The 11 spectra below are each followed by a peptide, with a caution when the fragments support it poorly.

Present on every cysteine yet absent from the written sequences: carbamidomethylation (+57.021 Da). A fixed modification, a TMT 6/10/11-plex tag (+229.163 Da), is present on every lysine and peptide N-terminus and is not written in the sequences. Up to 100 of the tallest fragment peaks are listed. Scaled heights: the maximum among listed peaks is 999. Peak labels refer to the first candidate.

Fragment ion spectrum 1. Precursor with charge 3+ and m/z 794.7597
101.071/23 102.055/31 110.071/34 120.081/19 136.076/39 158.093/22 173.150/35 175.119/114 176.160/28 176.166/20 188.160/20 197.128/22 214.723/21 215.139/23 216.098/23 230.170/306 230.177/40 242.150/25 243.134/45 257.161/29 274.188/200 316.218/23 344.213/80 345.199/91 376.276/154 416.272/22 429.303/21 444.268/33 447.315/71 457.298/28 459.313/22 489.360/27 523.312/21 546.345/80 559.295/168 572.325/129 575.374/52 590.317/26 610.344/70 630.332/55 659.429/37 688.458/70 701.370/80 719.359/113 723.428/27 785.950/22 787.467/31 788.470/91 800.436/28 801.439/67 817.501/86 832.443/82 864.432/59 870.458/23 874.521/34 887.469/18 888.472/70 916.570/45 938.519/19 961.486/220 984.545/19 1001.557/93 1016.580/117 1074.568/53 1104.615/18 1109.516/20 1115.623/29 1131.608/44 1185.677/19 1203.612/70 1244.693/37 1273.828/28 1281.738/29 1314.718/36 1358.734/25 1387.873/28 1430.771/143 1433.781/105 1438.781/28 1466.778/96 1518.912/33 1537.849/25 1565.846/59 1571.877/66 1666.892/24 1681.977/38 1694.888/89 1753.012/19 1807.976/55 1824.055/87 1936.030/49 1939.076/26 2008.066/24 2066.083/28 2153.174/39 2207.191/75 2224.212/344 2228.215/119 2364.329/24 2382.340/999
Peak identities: {"tag ion": 230.17, "b6": 961.49, "y1": 376.28, "b4": 719.36, "b5": 832.44, "y3-CH4SO": 546.35, "y3": 610.34, "y13-NH3 2+": 888.47, "b8": 1203.61, "b7": 1074.57, "y4-CH4SO": 659.43, "y6-CH4SO": 874.52, "imm E": 102.06, "y4": 723.43, "b3": 590.32, "imm Q": 101.07, "y2-CH4SO": 459.31, "y2": 523.31, "y6": 938.52}
Best match: TMQELEIELQSQLSM[Oxidation]K 0.90
Modifications: oxidation on M15 | Source protein: Keratin, type I cytoskeletal 15 (KRT15, P19012) | Protein positions: 328-343 | Stretches of unproven order: T1-Q3, L9-Q10, S11-Q12

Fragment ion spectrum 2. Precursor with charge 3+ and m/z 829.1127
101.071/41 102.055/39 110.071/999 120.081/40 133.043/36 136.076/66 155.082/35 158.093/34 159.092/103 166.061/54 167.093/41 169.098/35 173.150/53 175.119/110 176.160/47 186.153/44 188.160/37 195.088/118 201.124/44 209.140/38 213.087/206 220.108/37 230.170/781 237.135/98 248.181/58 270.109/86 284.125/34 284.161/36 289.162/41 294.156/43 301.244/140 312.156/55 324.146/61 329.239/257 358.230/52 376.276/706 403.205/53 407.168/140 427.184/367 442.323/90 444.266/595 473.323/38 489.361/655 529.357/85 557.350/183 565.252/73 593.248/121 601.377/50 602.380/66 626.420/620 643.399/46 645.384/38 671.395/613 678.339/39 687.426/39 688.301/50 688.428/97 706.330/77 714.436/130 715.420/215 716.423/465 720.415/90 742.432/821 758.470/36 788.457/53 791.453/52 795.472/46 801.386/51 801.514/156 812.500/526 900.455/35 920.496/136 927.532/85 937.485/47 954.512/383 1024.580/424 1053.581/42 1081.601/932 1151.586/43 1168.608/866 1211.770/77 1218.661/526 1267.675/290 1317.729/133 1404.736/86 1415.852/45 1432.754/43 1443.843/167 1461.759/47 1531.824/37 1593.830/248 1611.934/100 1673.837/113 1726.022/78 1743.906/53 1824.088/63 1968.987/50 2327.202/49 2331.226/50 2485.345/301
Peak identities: {"imm H": 110.07, "y7": 1081.60, "b9": 1168.61, "b5": 742.43, "tag ion": 230.17, "y1": 376.28, "y2": 489.36, "y3": 626.42, "b4": 671.40, "b2": 444.27, "y4": 812.50, "y8": 1218.66, "y6": 1024.58, "b7": 954.51, "internal PDVD": 427.18, "b10": 1267.68, "b1": 329.24, "internal PD": 213.09, "b3": 557.35, "a1": 301.24, "internal HGPD": 407.17, "y9": 1317.73, "a5": 714.44, "internal HG": 195.09, "b14": 1673.84, "imm W": 159.09, "internal VH": 237.14, "internal GPD": 270.11, "b11": 1404.74, "a3": 529.36, "y5": 927.53, "internal WH": 324.15, "internal PDV": 312.16, "y13": 1743.91, "b12": 1461.76, "b7-NH3": 937.49, "y4-NH3": 795.47, "a4": 643.40, "y10": 1432.75, "internal VHG": 294.16, "b9-NH3": 1151.59, "b8": 1053.58, "internal HG-CO": 167.09, "internal VH-CO": 209.14, "y11": 1531.82, "internal GP": 155.08, "internal AP": 169.10, "internal APD": 284.13}
Best match: VDINAPDVDVHGPDWHLK 0.99
Modifications: only the fixed ones | Source protein: Neuroblast differentiation-associated protein AHNAK (AHNAK, Q09666) | Protein positions: 3584-3601 | Stretches of unproven order: P6-D7

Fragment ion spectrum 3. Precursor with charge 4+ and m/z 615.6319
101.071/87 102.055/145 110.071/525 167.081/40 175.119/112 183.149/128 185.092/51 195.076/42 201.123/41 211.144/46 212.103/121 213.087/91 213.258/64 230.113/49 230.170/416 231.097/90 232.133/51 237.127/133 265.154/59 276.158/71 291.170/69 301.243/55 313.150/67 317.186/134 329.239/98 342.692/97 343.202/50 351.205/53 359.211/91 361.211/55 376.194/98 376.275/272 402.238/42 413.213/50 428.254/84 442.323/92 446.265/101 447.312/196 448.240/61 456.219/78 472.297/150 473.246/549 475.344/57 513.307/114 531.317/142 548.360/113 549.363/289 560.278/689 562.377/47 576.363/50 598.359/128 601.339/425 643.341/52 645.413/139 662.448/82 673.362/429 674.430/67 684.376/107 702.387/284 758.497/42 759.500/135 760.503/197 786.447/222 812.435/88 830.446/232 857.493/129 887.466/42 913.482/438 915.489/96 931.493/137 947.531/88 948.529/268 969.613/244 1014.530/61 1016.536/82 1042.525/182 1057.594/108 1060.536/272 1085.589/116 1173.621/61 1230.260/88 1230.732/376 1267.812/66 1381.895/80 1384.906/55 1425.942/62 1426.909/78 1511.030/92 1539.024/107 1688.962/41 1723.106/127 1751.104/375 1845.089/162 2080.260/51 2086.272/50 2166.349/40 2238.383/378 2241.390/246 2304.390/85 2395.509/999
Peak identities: {"tag ion": 230.17, "b10": 1751.10, "y1": 376.28, "b5": 969.61, "y4-CH4SO": 645.41, "y6-CH4SO": 857.49, "a10": 1723.11, "b8": 1539.02, "a8": 1511.03, "precursor 2+": 1230.26, "y9-CH4SO": 1426.91, "b7": 1425.94, "y2": 475.34, "y3": 562.38}
Best match: LKGPDVKLPDM[Oxidation]SVK 0.90
Modifications: oxidation on M11 | Source protein: Neuroblast differentiation-associated protein AHNAK (AHNAK, Q09666) | Protein positions: 680-693 | Stretches of unproven order: L1-D5, V6-K7, P9-D10

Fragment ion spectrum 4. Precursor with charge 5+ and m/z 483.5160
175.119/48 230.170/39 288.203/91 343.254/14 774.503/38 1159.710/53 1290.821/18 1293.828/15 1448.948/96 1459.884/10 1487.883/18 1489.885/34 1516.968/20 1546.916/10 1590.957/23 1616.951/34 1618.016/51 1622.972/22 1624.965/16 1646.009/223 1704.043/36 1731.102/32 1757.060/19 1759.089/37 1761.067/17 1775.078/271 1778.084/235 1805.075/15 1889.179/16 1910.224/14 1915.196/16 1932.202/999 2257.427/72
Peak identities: {"tag ion": 230.17, "b1": 343.25, "b9": 1910.22}
Best match: IKKPEGKPDQK 0.60

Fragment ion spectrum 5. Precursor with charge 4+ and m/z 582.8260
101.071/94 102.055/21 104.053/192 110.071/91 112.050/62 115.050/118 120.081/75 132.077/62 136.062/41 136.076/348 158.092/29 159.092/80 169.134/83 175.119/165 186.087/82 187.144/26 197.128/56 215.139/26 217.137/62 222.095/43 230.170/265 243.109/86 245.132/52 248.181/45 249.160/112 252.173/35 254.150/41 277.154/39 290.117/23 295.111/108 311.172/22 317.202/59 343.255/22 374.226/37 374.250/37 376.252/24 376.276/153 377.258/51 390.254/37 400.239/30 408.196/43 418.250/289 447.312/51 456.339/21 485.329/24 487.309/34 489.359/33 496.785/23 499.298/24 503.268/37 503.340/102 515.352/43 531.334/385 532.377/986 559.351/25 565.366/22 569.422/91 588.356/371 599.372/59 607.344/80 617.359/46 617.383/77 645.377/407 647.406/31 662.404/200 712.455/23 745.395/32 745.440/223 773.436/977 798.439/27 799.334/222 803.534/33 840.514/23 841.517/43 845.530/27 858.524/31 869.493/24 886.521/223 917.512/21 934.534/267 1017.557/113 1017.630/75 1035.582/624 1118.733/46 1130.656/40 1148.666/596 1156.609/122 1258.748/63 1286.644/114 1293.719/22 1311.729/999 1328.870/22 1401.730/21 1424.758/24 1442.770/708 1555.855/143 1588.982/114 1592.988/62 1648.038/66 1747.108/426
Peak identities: {"y9": 1311.73, "y2": 532.38, "b6": 773.44, "y10": 1442.77, "y7": 1035.58, "y8": 1148.67, "b5": 645.38, "b3": 531.33, "b4": 588.36, "imm Y": 136.08, "b2": 418.25, "y6": 934.53, "tag ion": 230.17, "a6": 745.44, "b7": 886.52, "imm M": 104.05, "y1": 175.12, "y11": 1555.86, "internal GG": 115.05, "b8": 1017.56, "internal YL-CO": 249.16, "internal MY": 295.11, "a3": 503.34, "imm Q": 101.07, "internal GGQ": 243.11, "internal GQ": 186.09, "a5": 617.38, "internal IM-CO": 217.14, "b1": 317.20, "internal TI-H2O": 197.13, "internal IM": 245.13, "internal IMY": 408.20, "y2-NH3": 515.35, "y8-H2O": 1130.66, "internal YL": 277.15, "a2": 390.25, "a7": 858.52, "y3": 647.41, "b2-H2O": 400.24, "y1-NH3": 158.09, "internal TI-CO": 187.14, "internal TI": 215.14, "b7-NH3": 869.49, "y10-H2O": 1424.76, "internal TGM": 290.12, "b10": 1293.72, "y6-NH3": 917.51}
Best match: STIGGQIMYLTGMVDKR 0.99
Modifications: only the fixed ones | Source protein: Eukaryotic peptide chain release factor GTP-binding subunit ERF3A (GSPT1, P15170) | Protein positions: 88-104 | Stretches of unproven order: G12-V14

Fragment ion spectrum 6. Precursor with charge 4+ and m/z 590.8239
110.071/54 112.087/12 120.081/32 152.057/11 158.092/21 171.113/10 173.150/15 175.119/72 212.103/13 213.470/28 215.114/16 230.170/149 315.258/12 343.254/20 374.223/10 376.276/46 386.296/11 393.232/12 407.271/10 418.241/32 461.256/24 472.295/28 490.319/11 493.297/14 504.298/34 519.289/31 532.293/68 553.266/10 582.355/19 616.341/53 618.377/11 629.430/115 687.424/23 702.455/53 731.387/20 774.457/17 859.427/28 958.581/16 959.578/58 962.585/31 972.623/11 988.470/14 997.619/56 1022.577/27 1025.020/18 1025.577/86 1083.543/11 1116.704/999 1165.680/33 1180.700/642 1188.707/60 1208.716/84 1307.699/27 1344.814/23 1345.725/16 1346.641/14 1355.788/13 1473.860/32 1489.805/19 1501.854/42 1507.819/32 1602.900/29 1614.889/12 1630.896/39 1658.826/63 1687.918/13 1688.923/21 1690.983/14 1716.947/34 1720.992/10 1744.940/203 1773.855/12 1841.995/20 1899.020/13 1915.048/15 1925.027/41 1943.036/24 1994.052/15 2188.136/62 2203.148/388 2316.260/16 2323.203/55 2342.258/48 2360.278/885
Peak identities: {"precursor": 2360.28, "b12": 1744.94, "tag ion": 230.17, "b7-NH3": 1208.72, "y1": 175.12, "y16": 1658.83, "b5-NH3": 997.62, "b2": 702.46, "y6": 616.34, "b9": 1501.85, "b14-H2O": 1925.03, "b10": 1630.90, "a12": 1716.95, "a9": 1473.86, "imm F": 120.08, "y4": 418.24, "y5": 519.29, "a10": 1602.90, "y9": 859.43, "b14": 1943.04, "y1-NH3": 158.09, "b11 isotope": 1688.92, "b13": 1842.00, "y2-NH3": 215.11, "a14": 1915.05, "y10": 988.47, "y13": 1346.64, "b11": 1687.92, "b8-NH3": 1355.79, "imm R-NH3": 112.09, "y17": 1773.86}
Best match: KDVGRPNFEEGGPTSVGR 0.99
Modifications: only the fixed ones | Source protein: GRB10-interacting GYF protein 2 (GIGYF2, Q6Y7W6) | Protein positions: 175-192 | Stretches of unproven order: V3-R5, P6-F8, S15-G17

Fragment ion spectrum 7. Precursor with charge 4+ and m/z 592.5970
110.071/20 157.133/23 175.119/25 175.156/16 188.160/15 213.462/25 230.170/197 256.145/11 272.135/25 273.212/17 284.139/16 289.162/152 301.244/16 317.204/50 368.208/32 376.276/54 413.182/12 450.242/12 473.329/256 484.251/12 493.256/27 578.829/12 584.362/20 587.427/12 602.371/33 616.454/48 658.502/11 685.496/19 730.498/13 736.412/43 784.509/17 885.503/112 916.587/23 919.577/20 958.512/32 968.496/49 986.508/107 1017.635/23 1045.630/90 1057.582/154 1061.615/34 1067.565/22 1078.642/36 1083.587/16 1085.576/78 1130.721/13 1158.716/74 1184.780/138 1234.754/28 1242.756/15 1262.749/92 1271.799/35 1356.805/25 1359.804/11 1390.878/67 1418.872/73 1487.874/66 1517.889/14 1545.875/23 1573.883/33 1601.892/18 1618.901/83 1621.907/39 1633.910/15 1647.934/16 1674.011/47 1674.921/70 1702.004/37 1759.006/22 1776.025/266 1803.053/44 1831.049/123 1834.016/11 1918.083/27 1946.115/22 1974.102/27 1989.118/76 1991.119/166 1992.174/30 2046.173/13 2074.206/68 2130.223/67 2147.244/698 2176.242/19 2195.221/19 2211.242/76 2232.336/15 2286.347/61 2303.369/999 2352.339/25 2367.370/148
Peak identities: {"y2": 473.33, "tag ion": 230.17, "precursor": 2367.37, "b9-CH4SO": 1831.05, "y5": 885.50, "b6-CH4SO": 1418.87, "y1": 376.28, "b8-CH4SO": 1702.00, "b5-CH4SO": 1061.62, "y3": 602.37, "b10-H2O": 1974.10, "y7": 1356.81, "y3-H2O": 584.36, "b3-CH4SO": 784.51, "y6": 1242.76, "y9": 1633.91}
Best match: M[Oxidation]KNYNKPWEPK 0.90
Modifications: oxidation on M1 | Source protein: ATP synthase F(0) complex subunit 8 (MT-ATP8, P03928) | Protein positions: 44-54 | Stretches of unproven order: M1-K2, N3-Y4, P7-W8

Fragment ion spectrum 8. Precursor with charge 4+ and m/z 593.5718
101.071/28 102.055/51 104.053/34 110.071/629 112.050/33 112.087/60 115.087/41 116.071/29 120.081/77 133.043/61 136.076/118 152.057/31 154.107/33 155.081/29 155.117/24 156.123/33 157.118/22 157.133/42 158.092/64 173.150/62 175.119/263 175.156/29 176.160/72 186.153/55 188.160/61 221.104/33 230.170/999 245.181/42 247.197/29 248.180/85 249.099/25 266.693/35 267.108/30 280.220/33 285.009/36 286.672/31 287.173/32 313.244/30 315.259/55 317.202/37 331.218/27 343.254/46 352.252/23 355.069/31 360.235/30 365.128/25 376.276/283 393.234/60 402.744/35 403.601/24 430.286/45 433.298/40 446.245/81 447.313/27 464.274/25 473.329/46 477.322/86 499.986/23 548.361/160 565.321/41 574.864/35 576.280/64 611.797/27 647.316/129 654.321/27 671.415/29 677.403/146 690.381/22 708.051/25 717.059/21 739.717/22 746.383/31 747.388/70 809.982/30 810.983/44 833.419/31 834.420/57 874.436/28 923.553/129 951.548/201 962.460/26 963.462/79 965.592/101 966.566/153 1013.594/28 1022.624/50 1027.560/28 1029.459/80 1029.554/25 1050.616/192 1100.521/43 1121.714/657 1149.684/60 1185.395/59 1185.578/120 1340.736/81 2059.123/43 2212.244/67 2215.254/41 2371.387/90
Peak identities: {"tag ion": 230.17, "y1": 175.12, "b4": 951.55, "b5": 1050.62, "a4": 923.55, "imm F": 120.08, "y1-NH3": 158.09, "imm C(cam)": 133.04, "b6": 1149.68, "imm R-NH3": 112.09, "imm E": 102.06, "a5": 1022.62, "b3 2+": 402.74, "y2 2+": 266.69, "y8 2+": 611.80}
Best match: KCGFVVCGPCSEKR 0.90
Modifications: only the fixed ones | Source protein: Pleckstrin homology domain-containing family F member 2 (PLEKHF2, Q9H8W4) | Protein positions: 177-190 | Stretches of unproven order: K1-G3, C7-E12

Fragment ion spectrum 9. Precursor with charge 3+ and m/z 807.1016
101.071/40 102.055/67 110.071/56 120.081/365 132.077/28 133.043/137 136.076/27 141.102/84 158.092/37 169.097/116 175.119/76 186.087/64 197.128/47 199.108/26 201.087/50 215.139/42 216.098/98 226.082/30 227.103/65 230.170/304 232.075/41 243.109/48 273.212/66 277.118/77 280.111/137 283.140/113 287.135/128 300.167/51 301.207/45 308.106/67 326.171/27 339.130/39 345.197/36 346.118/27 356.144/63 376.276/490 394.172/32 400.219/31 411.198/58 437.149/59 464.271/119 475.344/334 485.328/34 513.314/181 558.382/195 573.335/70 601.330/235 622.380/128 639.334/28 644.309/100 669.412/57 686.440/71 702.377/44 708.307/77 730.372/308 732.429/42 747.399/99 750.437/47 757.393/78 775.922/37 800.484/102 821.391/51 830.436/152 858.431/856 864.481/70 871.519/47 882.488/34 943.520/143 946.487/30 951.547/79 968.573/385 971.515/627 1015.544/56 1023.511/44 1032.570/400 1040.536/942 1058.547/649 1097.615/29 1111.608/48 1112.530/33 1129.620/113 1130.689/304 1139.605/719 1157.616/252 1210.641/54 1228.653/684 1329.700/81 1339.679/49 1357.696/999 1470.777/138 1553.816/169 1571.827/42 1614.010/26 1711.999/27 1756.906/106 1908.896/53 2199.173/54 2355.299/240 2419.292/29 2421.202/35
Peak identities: {"imm F": 120.08, "y8": 1130.69, "tag ion": 230.17, "b4-CH4SO": 644.31, "b5-CH4SO": 757.39, "b4": 708.31, "y1": 175.12, "imm E": 102.06, "b5": 821.39, "y1-NH3": 158.09, "b1": 345.20, "b8-CH4SO": 1112.53, "precursor": 2419.29, "y13": 1712.00}
Best match: DTM[Oxidation]DLPEELPGVKPFTR 0.90
Modifications: oxidation on M3 | Source protein: Methylmalonyl-CoA mutase, mitochondrial (MMUT, P22033) | Protein positions: 77-93 | Stretches of unproven order: T2-D4, P6-L9, P10-T16

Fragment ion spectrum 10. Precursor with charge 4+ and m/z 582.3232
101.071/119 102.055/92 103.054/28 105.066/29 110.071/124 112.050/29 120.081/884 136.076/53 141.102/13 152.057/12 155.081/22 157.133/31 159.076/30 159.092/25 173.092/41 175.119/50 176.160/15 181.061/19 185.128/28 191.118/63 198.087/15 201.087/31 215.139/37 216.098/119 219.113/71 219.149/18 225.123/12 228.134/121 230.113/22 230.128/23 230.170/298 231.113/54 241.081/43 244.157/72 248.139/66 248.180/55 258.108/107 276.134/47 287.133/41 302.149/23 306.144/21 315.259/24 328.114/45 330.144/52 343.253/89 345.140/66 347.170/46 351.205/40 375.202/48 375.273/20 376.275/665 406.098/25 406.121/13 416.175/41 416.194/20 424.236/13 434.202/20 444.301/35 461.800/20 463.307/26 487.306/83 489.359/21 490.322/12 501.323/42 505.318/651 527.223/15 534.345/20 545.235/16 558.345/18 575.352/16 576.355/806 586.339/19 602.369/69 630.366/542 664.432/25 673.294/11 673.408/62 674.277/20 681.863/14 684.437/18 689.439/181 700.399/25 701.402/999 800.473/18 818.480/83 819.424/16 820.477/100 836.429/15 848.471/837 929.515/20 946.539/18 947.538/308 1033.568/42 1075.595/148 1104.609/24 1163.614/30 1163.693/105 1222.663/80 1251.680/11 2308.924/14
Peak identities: {"b5": 701.40, "imm F": 120.08, "b6": 848.47, "y3": 576.36, "y1": 376.28, "y2": 505.32, "b4": 630.37, "b7": 947.54, "tag ion": 230.17, "y4": 689.44, "b8": 1075.60, "internal VQ": 228.13, "imm Q": 101.07, "internal SQ": 216.10, "internal QE": 258.11, "a6": 820.48, "imm E": 102.06, "b1": 343.25, "y5": 818.48, "y2-H2O": 487.31, "b9": 1222.66, "y2-H2O 2+": 244.16, "internal AF": 219.11, "a4": 602.37, "internal SQE": 345.14, "internal QF-CO": 248.14, "internal AF-CO": 191.12, "a5": 673.41, "internal FVQ": 375.20, "internal QF": 276.13, "internal QFA": 347.17, "y7": 1033.57, "b3": 501.32, "internal EA-CO": 173.09, "internal ASQE": 416.18, "internal ASQ": 287.13, "b2": 444.30, "internal LA-CO": 157.13, "internal EA": 201.09, "internal TG": 159.08, "internal LA": 185.13, "y8": 1104.61, "a1": 315.26, "internal QE-CO": 230.11, "internal FAS": 306.14, "internal QFAS": 434.20, "y6": 946.54, "y5-H2O": 800.47, "y3-H2O": 558.35, "internal SQ-H2O": 198.09, "y10-NH3 2+": 681.86, "y9": 1251.68}
Best match: ITGEAFVQFASQELAEK 0.99
Modifications: only the fixed ones | Source protein: Heterogeneous nuclear ribonucleoprotein F (HNRNPF, P52597) | Protein positions: 151-167 | Stretches of unproven order: none

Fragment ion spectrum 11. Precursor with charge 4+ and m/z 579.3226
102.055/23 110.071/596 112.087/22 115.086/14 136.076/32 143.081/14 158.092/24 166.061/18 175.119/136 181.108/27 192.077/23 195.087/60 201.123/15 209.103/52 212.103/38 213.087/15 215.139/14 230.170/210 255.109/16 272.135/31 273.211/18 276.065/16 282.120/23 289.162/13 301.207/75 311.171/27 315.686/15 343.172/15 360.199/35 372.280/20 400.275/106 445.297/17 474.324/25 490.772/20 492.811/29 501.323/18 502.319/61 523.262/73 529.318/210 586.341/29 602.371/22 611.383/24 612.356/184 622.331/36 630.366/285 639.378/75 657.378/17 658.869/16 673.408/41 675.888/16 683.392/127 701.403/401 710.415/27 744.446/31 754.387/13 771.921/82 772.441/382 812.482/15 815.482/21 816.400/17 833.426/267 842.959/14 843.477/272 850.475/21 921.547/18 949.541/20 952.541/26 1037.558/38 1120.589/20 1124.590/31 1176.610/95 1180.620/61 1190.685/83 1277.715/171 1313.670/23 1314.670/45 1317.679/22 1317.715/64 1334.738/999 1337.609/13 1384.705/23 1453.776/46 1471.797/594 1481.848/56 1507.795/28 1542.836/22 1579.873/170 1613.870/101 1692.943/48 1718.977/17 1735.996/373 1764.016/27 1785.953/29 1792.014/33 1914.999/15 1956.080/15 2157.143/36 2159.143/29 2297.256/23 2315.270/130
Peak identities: {"y10": 1334.74, "imm H": 110.07, "y11": 1471.80, "b5": 701.40, "b6": 772.44, "b4": 630.37, "b7": 843.48, "y7": 833.43, "tag ion": 230.17, "b3": 529.32, "b4-H2O": 612.36, "y9": 1277.72, "y1": 175.12, "b5-H2O": 683.39, "b2": 400.28, "y13": 1613.87, "y8": 1190.69, "y12 2+": 771.92, "internal HGSK": 639.38, "b1": 301.21, "y4": 523.26, "y10-NH3": 1317.72, "internal GSK": 502.32, "internal HG": 195.09, "b11": 1481.85, "internal AH": 209.10, "b13": 1692.94, "y11-H2O": 1453.78, "a5": 673.41, "internal PN": 212.10, "b9": 1037.56, "y5": 622.33, "y3": 360.20, "b14": 1792.01, "imm Y": 136.08, "y2-NH3": 272.14, "a6": 744.45, "b10": 1124.59, "y15": 1785.95, "internal AH-CO": 181.11, "a14": 1764.02, "internal PNV": 311.17, "y1-NH3": 158.09, "imm E": 102.06, "internal HGS": 282.12, "imm R-NH3": 112.09, "y12": 1542.84, "a4": 602.37, "a7": 815.48, "a2": 372.28, "b8 2+": 490.77, "a1": 273.21, "a3": 501.32, "y7-NH3": 816.40, "internal SK": 445.30, "y10-H2O 2+": 658.87, "y16": 1915.00, "y3-NH3": 343.17, "y14 2+": 842.96, "internal AA": 143.08, "internal AA-CO": 115.09, "y2": 289.16}
Best match: AVETAAAHGSKPNVYANR 0.99
Modifications: only the fixed ones | Source protein: Protein-glutamine gamma-glutamyltransferase K (TGM1, P22735) | Protein positions: 556-573 | Stretches of unproven order: P12-N13

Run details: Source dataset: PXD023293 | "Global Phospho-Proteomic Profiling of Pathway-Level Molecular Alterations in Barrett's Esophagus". Sample species: Homo sapiens. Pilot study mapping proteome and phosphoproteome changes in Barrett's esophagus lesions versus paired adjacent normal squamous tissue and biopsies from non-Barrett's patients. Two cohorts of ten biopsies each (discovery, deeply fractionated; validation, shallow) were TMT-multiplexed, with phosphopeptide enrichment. The proteins were cleaved with trypsin. Instrument = Q Exactive HF-X. Fragments with a clear isotope pattern were recalculated as singly charged ions.